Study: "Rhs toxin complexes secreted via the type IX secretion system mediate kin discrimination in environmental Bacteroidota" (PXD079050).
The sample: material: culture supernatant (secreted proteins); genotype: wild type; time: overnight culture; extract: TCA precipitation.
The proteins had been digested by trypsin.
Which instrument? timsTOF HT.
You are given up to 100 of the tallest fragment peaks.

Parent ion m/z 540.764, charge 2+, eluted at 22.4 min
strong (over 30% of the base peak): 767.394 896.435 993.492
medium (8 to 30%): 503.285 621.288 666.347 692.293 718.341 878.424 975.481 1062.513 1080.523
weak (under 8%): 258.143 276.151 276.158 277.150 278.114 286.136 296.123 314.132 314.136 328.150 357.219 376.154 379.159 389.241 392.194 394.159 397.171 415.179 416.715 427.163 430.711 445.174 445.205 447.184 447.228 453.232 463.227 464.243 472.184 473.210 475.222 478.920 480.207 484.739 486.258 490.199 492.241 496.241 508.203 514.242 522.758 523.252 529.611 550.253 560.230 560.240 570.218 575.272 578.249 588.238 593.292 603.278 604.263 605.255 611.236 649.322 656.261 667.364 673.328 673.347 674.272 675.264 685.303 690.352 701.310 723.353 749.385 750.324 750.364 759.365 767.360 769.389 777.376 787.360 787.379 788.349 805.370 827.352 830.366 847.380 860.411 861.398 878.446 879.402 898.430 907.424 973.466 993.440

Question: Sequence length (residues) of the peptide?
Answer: Residues: 9.

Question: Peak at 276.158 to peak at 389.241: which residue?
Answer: For a gap of 113.083, the match is leucine or isoleucine (L/I), with residue mass 113.084.

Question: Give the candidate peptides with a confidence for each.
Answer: SPQ(deam)TYNIEK (near certain)

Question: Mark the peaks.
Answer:
258.143 → y2-H2O
276.158 → y2
278.114 → int(YN)
286.136 → a3
296.123 → b3-H2O
314.136 → b3
328.150 → int(PQ(deam)T)
389.241 → y3
397.171 → b4-H2O
415.179 → b4
486.258 → y4-NH3
503.285 → y4
508.203 → int(Q(deam)TYN)
550.253 → a5
560.240 → b5-H2O
578.249 → b5
605.255 → int(PQ(deam)TYN)
649.322 → y5-NH3
666.347 → y5
674.272 → b6-H2O
675.264 → b6-NH3
692.293 → b6
718.341 → int(PQ(deam)TYNI)
749.385 → y6-H2O
750.364 → y6-NH3
767.394 → y6
777.376 → a7
787.360 → b7-H2O
788.349 → b7-NH3
805.370 → b7
878.424 → y7-H2O
879.402 → y7-NH3
896.435 → y7
975.481 → y8-H2O
993.492 → y8
1080.523 → precursor

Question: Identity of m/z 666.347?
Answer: The ion y5 accounts for m/z 666.347: the last 5 residues (YNIEK), charge 1+.

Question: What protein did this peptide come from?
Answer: RHS repeat protein (D1631_08405, A0A3M7TEC9), residues 32 to 40; the same sequence is also encoded elsewhere (other genes: 2).

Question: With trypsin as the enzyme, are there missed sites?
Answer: Zero missed sites.